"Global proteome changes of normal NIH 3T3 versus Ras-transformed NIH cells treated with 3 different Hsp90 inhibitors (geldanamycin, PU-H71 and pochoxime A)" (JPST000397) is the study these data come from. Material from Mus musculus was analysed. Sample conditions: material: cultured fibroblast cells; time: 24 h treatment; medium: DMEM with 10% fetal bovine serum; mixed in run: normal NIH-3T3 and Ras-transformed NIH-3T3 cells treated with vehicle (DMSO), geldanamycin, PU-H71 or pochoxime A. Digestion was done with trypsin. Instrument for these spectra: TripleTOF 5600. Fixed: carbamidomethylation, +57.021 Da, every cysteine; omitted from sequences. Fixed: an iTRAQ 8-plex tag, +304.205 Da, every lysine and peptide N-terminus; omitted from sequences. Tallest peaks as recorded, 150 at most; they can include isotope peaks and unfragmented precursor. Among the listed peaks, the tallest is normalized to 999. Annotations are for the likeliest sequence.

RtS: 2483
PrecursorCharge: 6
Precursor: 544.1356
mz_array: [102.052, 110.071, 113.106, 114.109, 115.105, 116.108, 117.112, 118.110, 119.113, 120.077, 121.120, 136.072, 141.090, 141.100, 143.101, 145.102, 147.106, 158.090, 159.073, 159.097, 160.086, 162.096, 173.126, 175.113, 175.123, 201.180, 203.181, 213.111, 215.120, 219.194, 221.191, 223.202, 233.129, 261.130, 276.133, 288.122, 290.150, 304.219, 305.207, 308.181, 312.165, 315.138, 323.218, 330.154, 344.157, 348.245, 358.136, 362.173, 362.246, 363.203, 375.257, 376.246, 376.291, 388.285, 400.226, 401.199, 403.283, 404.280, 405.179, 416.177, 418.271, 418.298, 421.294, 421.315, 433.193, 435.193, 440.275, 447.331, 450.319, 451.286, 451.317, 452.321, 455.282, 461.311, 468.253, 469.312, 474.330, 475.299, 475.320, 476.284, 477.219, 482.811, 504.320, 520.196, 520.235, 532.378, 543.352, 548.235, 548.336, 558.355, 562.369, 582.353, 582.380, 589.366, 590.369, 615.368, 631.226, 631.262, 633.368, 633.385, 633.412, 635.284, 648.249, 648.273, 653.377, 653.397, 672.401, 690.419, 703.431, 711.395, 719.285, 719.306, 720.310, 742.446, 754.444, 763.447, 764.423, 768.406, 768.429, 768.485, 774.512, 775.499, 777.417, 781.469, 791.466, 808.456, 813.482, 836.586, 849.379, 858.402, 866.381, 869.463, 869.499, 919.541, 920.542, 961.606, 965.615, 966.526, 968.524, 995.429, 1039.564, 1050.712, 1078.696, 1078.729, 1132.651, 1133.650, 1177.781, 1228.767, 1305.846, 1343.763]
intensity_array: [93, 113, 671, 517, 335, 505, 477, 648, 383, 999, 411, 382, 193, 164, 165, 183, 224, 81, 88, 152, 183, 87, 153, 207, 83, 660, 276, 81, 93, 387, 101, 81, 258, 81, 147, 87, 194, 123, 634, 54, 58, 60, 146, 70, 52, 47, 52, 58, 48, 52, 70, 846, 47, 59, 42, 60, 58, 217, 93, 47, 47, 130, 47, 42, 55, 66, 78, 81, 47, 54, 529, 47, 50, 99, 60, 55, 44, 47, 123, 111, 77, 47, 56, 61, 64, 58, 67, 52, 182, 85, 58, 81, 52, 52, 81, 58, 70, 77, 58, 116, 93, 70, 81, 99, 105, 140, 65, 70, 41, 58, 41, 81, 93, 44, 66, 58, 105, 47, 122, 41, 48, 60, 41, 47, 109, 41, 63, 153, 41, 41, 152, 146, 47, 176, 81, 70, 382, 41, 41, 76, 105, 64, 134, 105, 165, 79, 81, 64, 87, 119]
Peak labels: 113.106 is tag reporter, 114.109 is tag reporter, 115.105 is tag reporter, 116.108 is tag reporter, 117.112 is tag reporter, 118.110 is tag reporter, 119.113 is tag reporter, 121.120 is tag reporter, 136.072 is Imm-Y, 376.246 is b1, 447.331 is a2, 451.317 is y1, 452.321 is y1 isotope, 475.320 is b2, 558.355 is b3-18, 582.353 is y2, 615.368 is b4-18, 633.385 is b4, 653.397 is y3, 672.401 is b7^2+, 763.447 is y4-18, 764.423 is y4-17, 1228.767 is b6, 1343.763 is b7
Rank 1: AVTGYKDPYTGEQISLFQAMK
How sure: probable
Other contenders: none close
Molecular formula: C127[13C]21H235N34[15N]3O42S
Theoretical neutral mass: 3258.7727 Da
Precursor error: -0.8 ppm
Share of listed intensity explained: 33%
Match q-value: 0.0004
From protein: Plectin (Plec, Q9QXS1)
Protein's organism: Mus musculus
Observed mass: 3258.770 Da
Residues whose order the peaks leave open: T3-G4, Y5-K6, P8-Q18